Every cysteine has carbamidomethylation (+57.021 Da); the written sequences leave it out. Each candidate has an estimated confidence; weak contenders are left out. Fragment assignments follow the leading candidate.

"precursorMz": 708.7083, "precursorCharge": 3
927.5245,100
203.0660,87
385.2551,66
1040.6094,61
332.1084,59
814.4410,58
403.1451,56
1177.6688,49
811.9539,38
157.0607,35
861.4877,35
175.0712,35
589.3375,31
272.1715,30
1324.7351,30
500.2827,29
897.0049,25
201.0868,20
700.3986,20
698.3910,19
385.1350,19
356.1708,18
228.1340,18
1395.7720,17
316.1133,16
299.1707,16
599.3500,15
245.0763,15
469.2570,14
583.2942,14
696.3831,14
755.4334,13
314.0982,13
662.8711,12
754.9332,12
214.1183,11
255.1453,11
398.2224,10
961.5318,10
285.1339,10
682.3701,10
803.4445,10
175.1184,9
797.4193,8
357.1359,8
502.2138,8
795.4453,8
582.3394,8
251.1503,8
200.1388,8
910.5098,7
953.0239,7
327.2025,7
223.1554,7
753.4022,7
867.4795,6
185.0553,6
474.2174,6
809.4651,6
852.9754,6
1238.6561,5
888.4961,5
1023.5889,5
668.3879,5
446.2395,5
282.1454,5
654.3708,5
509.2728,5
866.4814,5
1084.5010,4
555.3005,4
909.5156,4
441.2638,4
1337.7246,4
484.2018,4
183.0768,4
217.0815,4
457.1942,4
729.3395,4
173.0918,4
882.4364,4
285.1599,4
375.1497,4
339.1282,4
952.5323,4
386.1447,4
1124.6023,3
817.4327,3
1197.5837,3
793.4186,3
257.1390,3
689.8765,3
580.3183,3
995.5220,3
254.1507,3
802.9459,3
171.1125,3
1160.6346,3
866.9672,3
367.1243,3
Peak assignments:
m/z 175.1184: y(1)
m/z 272.1715: y(2)
m/z 385.2551: y(3)
m/z 500.2827: y(4)
m/z 599.3500: y(5)
m/z 700.3986: y(6)
m/z 814.4410: y(7)
m/z 927.5245: y(8)
m/z 1040.6094: y(9)
m/z 1177.6688: y(10)
m/z 589.3375: y(10)++
m/z 1324.7351: y(11)
m/z 662.8711: y(11)++
m/z 1395.7720: y(12)
m/z 698.3910: y(12)++
m/z 754.9332: y(13)++
m/z 811.9539: y(14)++
m/z 861.4877: y(15)++
m/z 897.0049: y(16)++
m/z 961.5318: y(17)++
m/z 203.0660: b(2)
m/z 332.1084: b(3)
m/z 403.1451: b(4)
m/z 502.2138: b(5)
m/z 729.3395: b(7)
m/z 1084.5010: b(10)
m/z 1197.5837: b(11)
m/z 255.1453: y(2)-NH3
m/z 797.4193: y(7)-NH3
m/z 909.5156: y(8)-H2O
m/z 1023.5889: y(9)-NH3
m/z 1160.6346: y(10)-NH3
m/z 689.8765: y(12)-NH3++
m/z 802.9459: y(14)-H2O++
m/z 803.4445: y(14)-NH3++
m/z 852.9754: y(15)-NH3++
m/z 888.4961: y(16)-NH3++
m/z 185.0553: b(2)-H2O
m/z 314.0982: b(3)-H2O
m/z 385.1350: b(4)-H2O
m/z 484.2018: b(5)-H2O
m/z 175.0712: a(2)
m/z 375.1497: a(4)
m/z 474.2174: a(5)
m/z 171.1125: int. AV
m/z 173.0918: int. EA-CO
m/z 183.0768: int. EA-H2O
m/z 200.1388: int. NL-CO
m/z 201.0868: int. EA
m/z 214.1183: int. VN
m/z 217.0815: int. DE-CO
m/z 223.1554: int. HI-CO
m/z 228.1340: int. NL
m/z 245.0763: int. DE
m/z 251.1503: int. HI
m/z 257.1390: int. FH-CO
m/z 285.1339: int. FH
m/z 299.1707: int. NLA
m/z 316.1133: int. DEA
m/z 327.2025: int. VNL
m/z 356.1708: int. AFH
m/z 446.2395: int. NLAF
m/z 469.2570: int. LAFH
m/z 755.4334: y(13)++ iso1
Potential peptides:
1. SDEAVNLAFHILNTVDIPR [near certain, 99%]
PTMs: none
Precursor error: +0.9 ppm
Share of listed intensity explained: 84%
Cleavages seen: 17 of 18
Residues whose order the peaks leave open: S1-D2

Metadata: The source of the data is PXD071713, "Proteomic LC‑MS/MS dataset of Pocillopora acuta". The origin of the sample is Pocillopora acuta. The sample: material: whole larvae (pool of 10); time: stage 4 settler. Protease: trypsin. Which instrument and fragmentation? Q Exactive HF and HCD.